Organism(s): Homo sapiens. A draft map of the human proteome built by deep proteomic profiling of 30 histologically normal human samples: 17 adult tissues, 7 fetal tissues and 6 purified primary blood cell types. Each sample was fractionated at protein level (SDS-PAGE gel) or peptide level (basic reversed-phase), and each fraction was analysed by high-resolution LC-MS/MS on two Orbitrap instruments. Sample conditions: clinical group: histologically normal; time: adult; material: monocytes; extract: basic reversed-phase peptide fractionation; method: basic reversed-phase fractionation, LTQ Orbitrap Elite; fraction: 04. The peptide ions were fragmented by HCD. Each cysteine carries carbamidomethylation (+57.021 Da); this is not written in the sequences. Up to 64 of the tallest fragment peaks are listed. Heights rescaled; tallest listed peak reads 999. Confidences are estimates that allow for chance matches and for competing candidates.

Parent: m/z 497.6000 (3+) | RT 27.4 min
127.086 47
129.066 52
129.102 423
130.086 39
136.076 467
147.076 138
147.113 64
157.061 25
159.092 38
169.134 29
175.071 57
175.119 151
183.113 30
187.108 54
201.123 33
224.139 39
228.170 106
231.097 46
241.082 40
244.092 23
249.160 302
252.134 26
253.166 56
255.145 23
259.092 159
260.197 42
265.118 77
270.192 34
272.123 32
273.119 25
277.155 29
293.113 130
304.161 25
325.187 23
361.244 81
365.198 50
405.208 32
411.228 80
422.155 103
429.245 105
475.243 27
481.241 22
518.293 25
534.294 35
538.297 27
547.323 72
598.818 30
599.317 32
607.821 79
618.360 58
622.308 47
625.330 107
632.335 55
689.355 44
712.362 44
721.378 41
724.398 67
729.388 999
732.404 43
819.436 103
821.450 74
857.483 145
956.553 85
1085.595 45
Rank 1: LYEEVKPNLTER (prob. 99%)
PTMs: none
Molecular formula: C66H107N17O22
Calculated monoisotopic mass: 1489.7777 Da
Error: +0.3 ppm
Backbone bonds with an ion: 11 of 11
Protein's organism: Homo sapiens
Neutral mass: 1489.778 Da
Residues whose order the peaks leave open: none
Fragment ions:
136.076: Y immonium
175.119: y1
228.170: internal-VK
231.097: internal-TE
241.082: internal-EE-H2O
249.160: a2
259.092: internal-EE
265.118: internal-YE-CO
277.155: b2
293.113: internal-YE
304.161: y2
325.187: internal-PNL
365.198: y6 2+
405.208: y3
422.155: internal-YEE
429.245: y7 2+
518.293: y4
534.294: y9-H2O 2+
598.818: y10-H2O 2+
599.317: y10-H2O 2+ M+1
607.821: y10 2+
632.335: y5
689.355: y11 2+
712.362: y6-NH3
729.388: y6
857.483: y7
956.553: y8
1085.595: y9